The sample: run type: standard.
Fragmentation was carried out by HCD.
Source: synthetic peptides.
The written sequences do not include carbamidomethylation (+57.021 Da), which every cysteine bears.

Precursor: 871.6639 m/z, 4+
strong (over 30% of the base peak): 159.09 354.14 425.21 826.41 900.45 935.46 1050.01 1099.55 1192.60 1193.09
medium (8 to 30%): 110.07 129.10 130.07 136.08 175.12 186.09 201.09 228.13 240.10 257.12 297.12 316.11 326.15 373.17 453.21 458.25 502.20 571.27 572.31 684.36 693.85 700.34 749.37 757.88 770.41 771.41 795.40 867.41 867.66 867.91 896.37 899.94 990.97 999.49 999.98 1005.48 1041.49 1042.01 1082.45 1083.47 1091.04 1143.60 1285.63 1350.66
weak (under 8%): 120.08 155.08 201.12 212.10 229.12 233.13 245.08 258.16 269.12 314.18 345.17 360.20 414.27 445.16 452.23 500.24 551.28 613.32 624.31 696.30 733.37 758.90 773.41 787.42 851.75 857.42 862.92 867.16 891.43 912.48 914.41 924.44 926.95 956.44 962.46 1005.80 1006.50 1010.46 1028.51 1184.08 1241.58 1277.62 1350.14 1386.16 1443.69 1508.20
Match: QGAGGVEDAEWWVTQAFHQQDVEQGHVRYR, 0.99
Modifications: none | Bonds covered: 18 of 29
Peak assignments:
Imm-H 110.07
Imm-F 120.08
Imm-Y 136.08
Imm-W 159.09
y1 175.12
b2 186.09
int AE 201.09
int VT 201.12
int VE 229.12
b3-NH3 240.10
int ED 245.08
b3 257.12
b4-NH3 297.12
int EDA 316.11
int WW-CO 345.17
b5-NH3 354.14
int WW 373.17
int EDAE 445.16
b6-H2O 452.23
b6-NH3 453.21
y7 2+ 458.25
int DAEW 502.20
y13 3+ 551.28
y9 2+ 572.31
y11 2+ 693.85
b8-H2O 696.30
y17 3+ 700.34
y18 3+ 733.37
y12-NH3 2+ 749.37
y12 2+ 757.88
y6-NH3 770.41
y6-NH3 M+1 771.41
y19 3+ 795.40
y13 2+ 826.41
y20 3+ 857.42
prec-H2O 4+ 867.16
prec-NH3 4+ 867.41
prec-NH3 4+ M+1 867.66
prec-NH3 4+ M+2 867.91
y14-NH3 2+ 891.43
b10-H2O 896.37
y14 2+ 899.94
y21 3+ 900.45
y15-NH3 2+ 926.95
y15 2+ 935.46
y23 3+ 962.46
y16-NH3 2+ 990.97
y16 2+ 999.49
y24 3+ 1005.48
y17-NH3 2+ 1041.49
y17 2+ 1050.01
b11-H2O 1082.45
y18-NH3 2+ 1091.04
y18 2+ 1099.55
y9 1143.60
y19-NH3 2+ 1184.08
y19 2+ 1192.60
y20 2+ 1285.63
y21 2+ 1350.14